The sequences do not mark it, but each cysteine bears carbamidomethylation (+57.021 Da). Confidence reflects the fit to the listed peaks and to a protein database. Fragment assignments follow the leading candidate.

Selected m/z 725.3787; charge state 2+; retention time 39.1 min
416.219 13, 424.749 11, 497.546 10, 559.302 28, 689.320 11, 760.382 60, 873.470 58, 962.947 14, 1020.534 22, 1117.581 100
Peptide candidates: no peptide assigned

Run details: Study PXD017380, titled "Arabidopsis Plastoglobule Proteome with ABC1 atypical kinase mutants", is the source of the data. Sampled organism(s): Arabidopsis thaliana. Digested with trypsin. Instrument for these spectra: Q Exactive.